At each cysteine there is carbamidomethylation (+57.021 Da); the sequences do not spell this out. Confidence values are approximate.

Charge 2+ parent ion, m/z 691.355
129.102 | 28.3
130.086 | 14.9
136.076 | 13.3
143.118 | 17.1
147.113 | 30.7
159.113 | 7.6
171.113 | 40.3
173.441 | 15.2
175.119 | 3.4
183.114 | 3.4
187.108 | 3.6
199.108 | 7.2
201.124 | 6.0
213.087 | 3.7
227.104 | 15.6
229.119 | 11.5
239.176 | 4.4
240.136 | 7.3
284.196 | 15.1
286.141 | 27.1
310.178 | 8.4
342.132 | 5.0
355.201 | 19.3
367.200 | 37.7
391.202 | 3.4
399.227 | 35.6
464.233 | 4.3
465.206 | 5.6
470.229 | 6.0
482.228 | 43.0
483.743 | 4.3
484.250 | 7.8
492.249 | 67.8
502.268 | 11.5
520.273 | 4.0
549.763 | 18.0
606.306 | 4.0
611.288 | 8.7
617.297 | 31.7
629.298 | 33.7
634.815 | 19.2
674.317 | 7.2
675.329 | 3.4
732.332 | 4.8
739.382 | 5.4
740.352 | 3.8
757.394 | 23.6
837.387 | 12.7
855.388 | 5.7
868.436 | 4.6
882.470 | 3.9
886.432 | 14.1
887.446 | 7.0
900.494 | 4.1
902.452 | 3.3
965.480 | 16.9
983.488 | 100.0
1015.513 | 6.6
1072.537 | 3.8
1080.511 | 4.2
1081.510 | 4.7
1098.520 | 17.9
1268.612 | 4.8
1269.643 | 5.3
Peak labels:
m/z 147.113: y1
m/z 310.178: y2
m/z 367.200: y3
m/z 482.228: y4
m/z 629.298: y5
m/z 757.394: y6
m/z 886.432: y7
m/z 983.488: y8
m/z 492.249: y8^2+
m/z 1098.520: y9
m/z 549.763: y9^2+
m/z 606.306: y10^2+
m/z 1268.612: y11
m/z 634.815: y11^2+
m/z 171.113: b2
m/z 284.196: b3
m/z 399.227: b4
m/z 900.494: b8
m/z 1015.513: b9
m/z 1072.537: b10
m/z 129.102: y1-18
m/z 130.086: y1-17
m/z 465.206: y4-17
m/z 868.436: y7-18
m/z 965.480: y8-18
m/z 483.743: y8-17^2+
m/z 1080.511: y9-18
m/z 882.470: b8-18
m/z 143.118: a2
m/z 199.108: int PE-28
m/z 201.124: int LD-28
m/z 213.087: int DP
m/z 227.104: int PE
m/z 229.119: int LD
m/z 286.141: int GLD
m/z 342.132: int DPE
m/z 355.201: int PEK
m/z 391.202: int KFN[+0.9840]
m/z 470.229: int DPEK
m/z 502.268: int PEKF
m/z 617.297: int PEKFN[+0.9840]
m/z 674.317: int PEKFN[+0.9840]G
m/z 136.076: imm. Y
m/z 1081.510: y9-18 M+1
Rank 1: LGLDPEKFN[+0.9840]GYK
Posterior probability: 99%
Competing matches: nothing close
Modifications: deamidation on N9 | Intensity explained: 87% | Backbone bonds with an ion: 11 of 11 | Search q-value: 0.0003 | Protein: ABC transporter, solute-binding protein (HMPREF0397_0709, D5RBX4) | Location: 151-162 | Organism: Fusobacterium nucleatum | Precursor neutral mass: 1380.695 Da | Order not shown by the fragments: none

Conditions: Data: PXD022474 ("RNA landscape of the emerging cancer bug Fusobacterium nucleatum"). Sample source (organism): Fusobacterium nucleatum subsp. nucleatum ATCC 23726. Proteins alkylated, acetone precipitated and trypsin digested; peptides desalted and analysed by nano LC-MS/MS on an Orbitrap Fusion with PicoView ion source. Sample details: strain: ATCC 23726. The enzyme used for digestion was trypsin. Acquisition details: instrument Orbitrap Fusion, fragmentation HCD.